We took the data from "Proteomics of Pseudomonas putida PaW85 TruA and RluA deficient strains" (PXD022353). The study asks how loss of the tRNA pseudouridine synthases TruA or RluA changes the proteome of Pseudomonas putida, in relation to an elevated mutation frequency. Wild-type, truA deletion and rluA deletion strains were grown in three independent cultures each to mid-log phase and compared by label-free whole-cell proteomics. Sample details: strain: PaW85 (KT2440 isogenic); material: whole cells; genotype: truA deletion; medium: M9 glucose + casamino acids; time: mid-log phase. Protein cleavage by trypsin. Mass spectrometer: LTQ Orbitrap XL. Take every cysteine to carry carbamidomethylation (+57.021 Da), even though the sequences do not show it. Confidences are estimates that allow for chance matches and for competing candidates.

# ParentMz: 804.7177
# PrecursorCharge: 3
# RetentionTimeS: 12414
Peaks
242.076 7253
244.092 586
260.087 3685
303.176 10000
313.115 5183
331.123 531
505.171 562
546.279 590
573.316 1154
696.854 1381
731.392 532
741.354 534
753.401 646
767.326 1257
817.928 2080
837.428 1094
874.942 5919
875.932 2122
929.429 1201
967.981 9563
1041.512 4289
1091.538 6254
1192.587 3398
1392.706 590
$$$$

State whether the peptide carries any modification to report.
Nope.

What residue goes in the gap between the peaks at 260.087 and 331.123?
With a residue mass of 71.037, alanine (A) matches the gap of 71.036.

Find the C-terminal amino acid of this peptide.
Arginine, symbol R.

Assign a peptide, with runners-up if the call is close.
DGSAFWNELSITPVKSDFDQR (0.99)

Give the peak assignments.
- b3-H2O+, 242.076
- int(NE), 244.092
- b3+, 260.087
- y2+, 303.176
- b4-H2O+, 313.115
- b4+, 331.123
- y9++, 546.279
- y12++, 696.854
- y13++, 753.401
- y6+, 767.326
- y14++, 817.928
- y15++, 874.942
- y16++, 967.981
- y17++, 1041.512
- y9+, 1091.538
- y10+, 1192.587
- y12+, 1392.706